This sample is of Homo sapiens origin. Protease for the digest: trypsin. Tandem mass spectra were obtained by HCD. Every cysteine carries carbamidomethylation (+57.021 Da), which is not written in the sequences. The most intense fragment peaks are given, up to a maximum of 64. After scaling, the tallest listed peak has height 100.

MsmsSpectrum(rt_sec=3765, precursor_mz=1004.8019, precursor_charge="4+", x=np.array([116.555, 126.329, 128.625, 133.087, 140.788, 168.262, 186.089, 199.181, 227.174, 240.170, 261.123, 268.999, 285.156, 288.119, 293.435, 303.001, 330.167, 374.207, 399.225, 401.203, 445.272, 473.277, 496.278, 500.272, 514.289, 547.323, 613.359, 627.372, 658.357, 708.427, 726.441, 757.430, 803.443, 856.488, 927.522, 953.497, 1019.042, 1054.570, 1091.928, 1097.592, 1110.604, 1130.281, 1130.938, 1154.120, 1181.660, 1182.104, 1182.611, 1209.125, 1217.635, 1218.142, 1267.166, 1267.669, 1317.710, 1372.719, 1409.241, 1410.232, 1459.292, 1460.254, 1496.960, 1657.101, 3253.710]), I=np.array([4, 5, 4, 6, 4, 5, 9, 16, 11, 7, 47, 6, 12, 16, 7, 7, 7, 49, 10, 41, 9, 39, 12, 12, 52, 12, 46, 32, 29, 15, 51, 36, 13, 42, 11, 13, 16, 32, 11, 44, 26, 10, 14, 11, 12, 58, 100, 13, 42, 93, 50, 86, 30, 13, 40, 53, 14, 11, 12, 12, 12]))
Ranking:
- ILTDALVPYLVGQVVAGAQALQLFESHAGHLGPQLFNK as its M+1 isotope [likely]
- ILTDALVPYLVGQVVAGAQALQ(+0.98)LFESHAGHLGPQLFNK [long shot]
Precursor neutral mass: 4015.178 Da (M+1 peak)
Annotation for the leading candidate:
199.18: a2
227.17: b2
285.16: internal VGQ
288.12: internal TDA
330.17: internal LTD
374.21: internal PYL
399.23: internal DALV
401.20: internal LTDA
473.28: internal LVPY
496.28: b5-H2O
514.29: b5
627.37: b6
658.36: internal PYLVGQ
708.43: b7-H2O
726.44: b7
803.44: y7
953.50: y17-NH3++
1110.60: y10
1130.28: y32+++
1181.66: y11
1182.10: y22++
1182.61: y22++ 13C
1209.13: y23-NH3++
1217.64: y23++
1218.14: y23++ 13C
1267.17: y24++
1267.67: y24++ 13C
1409.24: y27++